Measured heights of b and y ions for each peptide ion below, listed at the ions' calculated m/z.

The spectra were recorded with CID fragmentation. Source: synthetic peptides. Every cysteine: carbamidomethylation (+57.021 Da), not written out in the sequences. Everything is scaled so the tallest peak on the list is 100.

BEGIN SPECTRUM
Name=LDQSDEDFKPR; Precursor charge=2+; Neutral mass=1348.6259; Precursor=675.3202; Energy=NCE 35
m/z (Th)  intensity  annotation
229.118  4  b2
272.172  51  y2
331.685  4  y5++
357.177  8  b3
396.206  3  y6++
400.267  28  y3
444.209  4  b4
453.719  3  y7++
547.335  100  y4
559.236  13  b5
588.264  1  b10++
618.778  57  y10++
662.362  30  y5
688.278  5  b6
791.405  46  y6
803.305  34  b7
906.432  35  y7
950.374  16  b8
993.464  59  y8
1078.469  11  b9
1121.522  8  y9
1175.521  2  b10
1236.549  2  y10
END SPECTRUM

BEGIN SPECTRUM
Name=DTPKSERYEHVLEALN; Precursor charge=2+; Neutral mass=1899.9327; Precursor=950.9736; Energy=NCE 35
m/z (Th)  intensity  annotation
314.135  2  b3
317.182  1  y3
442.230  1  b4
446.225  1  y4
489.238  1  b8++
529.262  1  b5
544.275  1  y9++
559.309  2  y5
622.289  3  b10++
622.325  3  y10++
658.304  3  b6
658.377  3  y6
671.823  11  b11++
686.846  1  y11++
728.365  19  b12++
792.886  48  b13++
794.410  3  y13++
795.436  6  y7
814.405  9  b7
828.405  49  b14++
842.936  15  y14++
884.947  100  b15++
893.460  45  y15++
924.479  9  y8
END SPECTRUM

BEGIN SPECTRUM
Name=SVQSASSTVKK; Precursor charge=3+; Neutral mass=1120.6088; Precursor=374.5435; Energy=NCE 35
m/z (Th)  intensity  annotation
138.108  1  y2++
147.113  1  y1
187.108  13  b2
238.166  1  y4++
275.208  1  y2
281.682  1  y5++
315.166  2  b3
325.198  1  y6++
360.716  2  y7++
402.198  1  b4
404.232  10  y8++
468.261  100  y9++
473.235  1  b5
475.324  1  y4
488.259  1  b10++
517.796  2  y10++
560.267  1  b6
562.356  1  y5
647.299  1  b7
649.388  1  y6
720.425  1  y7
748.347  1  b8
807.457  1  y8
847.416  1  b9
935.516  1  y9
END SPECTRUM

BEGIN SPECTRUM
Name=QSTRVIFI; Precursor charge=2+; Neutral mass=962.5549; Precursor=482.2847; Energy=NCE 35
m/z (Th)  intensity  annotation
132.102  1  y1
216.098  1  b2
279.170  21  y2
286.661  1  b5++
317.146  1  b3
324.216  1  y5++
343.203  2  b6++
374.739  1  y6++
392.254  1  y3
416.737  12  b7++
418.255  1  y7++
473.247  100  b4
491.323  1  y4
572.315  2  b5
647.424  1  y5
685.399  15  b6
748.472  1  y6
832.468  4  b7
835.504  1  y7
END SPECTRUM

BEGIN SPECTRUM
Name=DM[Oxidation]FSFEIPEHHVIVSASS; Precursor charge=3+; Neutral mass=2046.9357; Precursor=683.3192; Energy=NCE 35
m/z (Th)  intensity  annotation
193.082  1  y2
263.070  8  b2
264.119  2  y3
351.151  3  y4
400.219  1  y8++
410.138  6  b3
450.219  4  y5
497.170  6  b4
533.270  4  y10++
563.304  5  y6
581.796  9  y11++
625.263  10  b10++
638.338  11  y12++
644.238  5  b5
662.372  15  y7
693.793  3  b11++
702.859  5  y13++
743.327  11  b12++
773.281  9  b6
776.394  11  y14++
799.431  15  y8
799.869  15  b13++
819.910  25  y15++
849.403  46  b14++
886.365  12  b7
892.919  13  b15++
893.444  77  y16++
928.438  75  b16++
936.490  4  y9
971.954  100  b17++
983.418  1  b8
1065.532  2  y10
1112.460  1  b9
1162.585  3  y11
1249.519  1  b10
1275.669  1  y12
1386.578  1  b11
END SPECTRUM

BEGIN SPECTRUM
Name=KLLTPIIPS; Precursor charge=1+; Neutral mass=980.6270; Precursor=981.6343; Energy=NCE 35
m/z (Th)  intensity  annotation
316.187  1  y3
355.270  1  b3
429.271  1  y4
456.318  4  b4
526.324  5  y5
553.371  1  b5
627.371  2  y6
666.455  7  b6
740.455  1  y7
779.539  100  b7
853.539  1  y8
876.592  9  b8
END SPECTRUM

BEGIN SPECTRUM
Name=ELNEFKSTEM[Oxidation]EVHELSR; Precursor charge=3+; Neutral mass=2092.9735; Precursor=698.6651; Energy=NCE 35
m/z (Th)  intensity  annotation
243.134  2  b2
262.151  3  y2
321.172  14  y5++
357.177  2  b3
370.706  11  y6++
375.235  9  y3
381.195  1  b6++
435.227  2  y7++
475.235  2  b8++
486.219  7  b4
504.278  20  y4
508.745  13  y8++
573.266  5  y9++
623.790  6  y10++
633.288  5  b5
641.337  47  y5
667.306  30  y11++
677.795  100  b11++
727.329  2  b12++
731.354  27  y12++
740.405  9  y6
761.383  2  b6
795.859  8  b13++
804.888  42  y13++
848.415  2  b7
869.409  23  y14++
869.448  23  y7
916.922  2  b15++
926.431  48  y15++
949.463  2  b8
960.438  3  b16++
982.973  1  y16++
1016.483  2  y8
1078.505  5  b9
1145.526  1  y9
1225.541  1  b10
1246.573  1  y10
1333.605  2  y11
1354.583  2  b11
1453.651  1  b12
1461.700  1  y12
1590.710  1  b13
END SPECTRUM

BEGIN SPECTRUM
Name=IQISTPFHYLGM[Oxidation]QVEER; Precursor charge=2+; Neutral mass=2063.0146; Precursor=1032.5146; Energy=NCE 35
m/z (Th)  intensity  annotation
304.162  4  y2
355.234  6  b3
433.204  8  y3
442.266  1  b4
489.240  1  y8++
532.273  6  y4
543.314  2  b5
600.824  1  b10++
639.301  9  y10++
640.366  2  b6
660.331  7  y5
761.361  18  y12++
766.882  1  b13++
787.435  2  b7
807.367  9  y6
811.885  11  y13++
816.416  3  b14++
864.388  45  y7
880.937  16  b15++
911.943  56  y15++
924.494  28  b8
945.459  2  b16++
975.973  10  y16++
977.472  45  y8
1087.557  31  b9
1140.535  48  y9
1200.641  35  b10
1257.663  9  b11
1277.594  32  y10
1424.663  6  y11
1521.715  100  y12
1532.757  3  b13
1622.763  7  y13
1631.825  10  b14
1709.795  11  y14
1760.868  14  b15
1822.879  7  y15
END SPECTRUM

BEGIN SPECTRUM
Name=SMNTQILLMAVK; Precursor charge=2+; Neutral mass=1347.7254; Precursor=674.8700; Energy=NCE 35
m/z (Th)  intensity  annotation
219.080  10  b2
246.181  17  y2
317.218  46  y3
333.123  9  b3
394.259  1  y7++
434.170  22  b4
448.259  100  y4
458.288  3  y8++
508.812  4  y9++
561.343  77  y5
562.229  50  b5
565.834  61  y10++
631.354  10  y11++
675.313  1  b6
787.511  98  y7
788.397  62  b7
901.481  41  b8
915.570  50  y8
1016.617  52  y9
1032.522  43  b9
1103.559  26  b10
1130.660  91  y10
1202.627  64  b11
END SPECTRUM

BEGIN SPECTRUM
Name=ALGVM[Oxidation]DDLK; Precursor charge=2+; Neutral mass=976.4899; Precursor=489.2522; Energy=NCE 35
m/z (Th)  intensity  annotation
147.113  1  y1
185.128  18  b2
242.150  5  b3
260.197  13  y2
319.147  1  y5++
341.218  7  b4
375.224  2  y3
397.192  14  y7++
453.734  10  y8++
603.281  1  b6
637.286  23  y5
718.308  16  b7
736.355  5  y6
793.376  100  y7
831.392  4  b8
906.460  1  y8
END SPECTRUM

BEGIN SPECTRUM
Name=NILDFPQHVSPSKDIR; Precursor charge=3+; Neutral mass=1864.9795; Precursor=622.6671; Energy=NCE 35
m/z (Th)  intensity  annotation
175.119  1  y1
202.119  1  y3++
228.134  5  b2
288.203  10  y2
341.218  3  b3
358.208  1  y6++
401.725  1  y7++
403.230  1  y3
451.259  1  y8++
456.245  1  b4
483.246  1  b8++
519.788  1  y9++
531.325  1  y4
583.817  1  y10++
603.314  1  b5
618.357  1  y5
632.344  2  y11++
700.366  1  b6
705.878  11  y12++
715.410  1  y6
732.386  1  b13++
763.392  25  y13++
789.899  26  b14++
802.442  1  y7
819.934  100  y14++
828.425  1  b7
846.441  1  b15++
876.476  1  y15++
901.510  1  y8
1038.569  1  y9
1064.552  1  b9
1151.584  1  b10
END SPECTRUM

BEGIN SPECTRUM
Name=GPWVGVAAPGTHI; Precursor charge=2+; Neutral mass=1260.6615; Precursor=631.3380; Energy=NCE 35
m/z (Th)  intensity  annotation
269.161  1  y2
298.164  2  y6++
341.161  7  b3
370.208  2  y3
383.216  2  y8++
427.230  3  y4
440.229  15  b4
461.261  2  y10++
497.251  6  b5
524.283  32  y5
554.301  4  y11++
565.791  100  b12++
595.320  32  y6
596.319  21  b6
666.357  24  y7
667.356  18  b7
738.393  18  b8
765.425  7  y8
822.447  32  y9
835.446  2  b9
892.468  1  b10
921.515  6  y10
993.515  1  b11
1107.595  1  y11
1130.574  2  b12
1204.647  1  y12
END SPECTRUM

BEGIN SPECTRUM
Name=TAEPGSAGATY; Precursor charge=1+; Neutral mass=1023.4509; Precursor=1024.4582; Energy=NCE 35
m/z (Th)  intensity  annotation
302.135  1  b3
354.166  1  y3
399.187  1  b4
411.187  1  y4
456.209  1  b5
482.225  1  y5
543.241  2  b6
569.257  1  y6
614.278  8  b7
626.278  1  y7
671.299  4  b8
723.331  100  y8
742.337  21  b9
843.384  26  b10
852.373  13  y9
923.411  1  y10
END SPECTRUM

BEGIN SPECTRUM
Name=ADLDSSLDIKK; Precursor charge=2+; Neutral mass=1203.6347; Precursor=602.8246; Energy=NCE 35
m/z (Th)  intensity  annotation
187.071  1  b2
275.208  5  y2
300.155  4  b3
352.221  1  y6++
388.292  13  y3
395.737  6  y7++
415.182  9  b4
453.251  5  y8++
502.214  3  b5
503.319  10  y4
509.793  100  y9++
567.306  16  y10++
589.246  2  b6
616.403  6  y5
702.330  2  b7
703.435  14  y6
790.467  42  y7
817.357  12  b8
905.494  34  y8
930.441  7  b9
1018.578  8  y9
1058.536  1  b10
1133.605  1  y10
END SPECTRUM